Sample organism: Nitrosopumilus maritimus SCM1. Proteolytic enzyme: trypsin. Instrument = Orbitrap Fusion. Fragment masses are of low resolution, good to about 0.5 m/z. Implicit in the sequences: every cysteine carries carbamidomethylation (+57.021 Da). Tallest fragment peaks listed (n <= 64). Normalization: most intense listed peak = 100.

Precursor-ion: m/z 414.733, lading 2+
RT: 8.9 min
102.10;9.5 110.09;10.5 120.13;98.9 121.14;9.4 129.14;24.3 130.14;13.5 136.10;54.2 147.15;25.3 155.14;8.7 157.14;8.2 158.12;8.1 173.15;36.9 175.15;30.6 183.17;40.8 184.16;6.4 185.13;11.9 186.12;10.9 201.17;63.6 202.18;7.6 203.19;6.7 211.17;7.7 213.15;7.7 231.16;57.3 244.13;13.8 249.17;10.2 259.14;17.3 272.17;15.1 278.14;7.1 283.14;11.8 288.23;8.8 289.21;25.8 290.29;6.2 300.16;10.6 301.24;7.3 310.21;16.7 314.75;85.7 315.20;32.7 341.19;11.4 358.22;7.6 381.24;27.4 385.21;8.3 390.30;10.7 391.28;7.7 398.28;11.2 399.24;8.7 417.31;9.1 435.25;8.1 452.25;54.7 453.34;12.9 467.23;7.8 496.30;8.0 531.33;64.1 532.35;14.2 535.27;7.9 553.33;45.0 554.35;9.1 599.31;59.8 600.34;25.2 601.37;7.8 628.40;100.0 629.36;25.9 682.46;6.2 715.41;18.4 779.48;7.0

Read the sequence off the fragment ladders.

The precursor at m/z 414.733, charge 2+, has a neutral mass of 827.451 Da.

Reading the y ions from the C-terminus, with water plus a proton (19.018) as the start:
y1 175.15: +156.13 = R
y2 288.23: +113.08 = L/I
y4 531.33: +243.10 = a mass that would fit D + K/Q, or E + N, or G + W, or R + S
y5 628.40: +97.07 = P
y6 715.41: +87.01 = S
From the last y ion up to MH+: 113.05 = L/I

What the steps support is LSP<gap 243.10>LR; they leave the rest open. L = Leu or Ile.

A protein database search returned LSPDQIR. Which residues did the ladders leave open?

- DQ: calculated 243.086, observed 243.10
Calculated mass 827.450 Da; observed 827.451 Da.

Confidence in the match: confident, 99%
Fragment assignments:
157.14: y1-18
173.15: a2
175.15: y1
183.17: b2-18
201.17: b2
288.23: y2
314.75: y5(2+)
358.22: y6(2+)
385.21: a4
398.28: y3-18
531.33: y4
532.35: y4 iso1
628.40: y5
629.36: y5 iso1
715.41: y6